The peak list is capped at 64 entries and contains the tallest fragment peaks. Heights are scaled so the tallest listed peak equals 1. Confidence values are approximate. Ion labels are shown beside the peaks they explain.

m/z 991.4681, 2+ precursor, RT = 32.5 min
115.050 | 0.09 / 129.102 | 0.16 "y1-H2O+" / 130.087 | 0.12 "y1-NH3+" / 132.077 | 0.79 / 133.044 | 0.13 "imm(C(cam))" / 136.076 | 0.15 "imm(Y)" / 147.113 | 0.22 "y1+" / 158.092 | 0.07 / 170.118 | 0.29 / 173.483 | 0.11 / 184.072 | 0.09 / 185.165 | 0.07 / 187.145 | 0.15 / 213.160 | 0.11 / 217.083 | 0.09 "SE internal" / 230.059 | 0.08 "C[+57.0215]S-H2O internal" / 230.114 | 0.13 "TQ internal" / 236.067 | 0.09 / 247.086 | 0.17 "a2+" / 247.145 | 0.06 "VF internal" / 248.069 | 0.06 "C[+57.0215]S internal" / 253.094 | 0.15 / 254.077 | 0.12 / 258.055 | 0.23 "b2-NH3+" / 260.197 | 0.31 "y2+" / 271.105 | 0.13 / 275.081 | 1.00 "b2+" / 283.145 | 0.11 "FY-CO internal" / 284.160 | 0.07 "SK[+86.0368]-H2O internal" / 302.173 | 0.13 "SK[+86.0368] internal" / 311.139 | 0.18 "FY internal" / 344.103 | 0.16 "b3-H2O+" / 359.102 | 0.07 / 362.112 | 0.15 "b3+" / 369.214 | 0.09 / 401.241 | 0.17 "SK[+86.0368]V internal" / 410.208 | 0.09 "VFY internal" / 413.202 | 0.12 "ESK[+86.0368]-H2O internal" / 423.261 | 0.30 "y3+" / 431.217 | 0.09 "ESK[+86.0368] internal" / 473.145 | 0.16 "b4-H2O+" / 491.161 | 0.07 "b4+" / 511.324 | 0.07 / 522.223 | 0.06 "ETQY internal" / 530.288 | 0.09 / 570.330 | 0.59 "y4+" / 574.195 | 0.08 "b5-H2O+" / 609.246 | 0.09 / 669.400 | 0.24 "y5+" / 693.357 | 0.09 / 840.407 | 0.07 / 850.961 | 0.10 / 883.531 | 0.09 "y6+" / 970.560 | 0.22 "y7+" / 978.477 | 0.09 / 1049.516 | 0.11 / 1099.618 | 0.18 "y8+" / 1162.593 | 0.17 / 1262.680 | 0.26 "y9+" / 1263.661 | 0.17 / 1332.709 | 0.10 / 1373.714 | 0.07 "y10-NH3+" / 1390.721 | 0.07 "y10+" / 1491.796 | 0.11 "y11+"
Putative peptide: NC[+57.0215]SETQYESK[+86.0368]VFYLK
ID confidence: 90%
Other possibilities: none in contention
Mods: carbamidomethylation on C2 and hydroxyisobutyrylation on K10; Error: +3.9 ppm; Bonds covered: 13 of 14; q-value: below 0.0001; From protein: 14-3-3 protein gamma (Ywhag, P61982); Location: 111-125; Observed mass: 1980.922 Da

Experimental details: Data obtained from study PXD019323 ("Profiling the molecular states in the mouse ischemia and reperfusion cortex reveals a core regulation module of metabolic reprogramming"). The specimen is from Mus musculus. Proteolytic enzyme: trypsin. Acquisition details: instrument Q Exactive Plus, fragmentation HCD.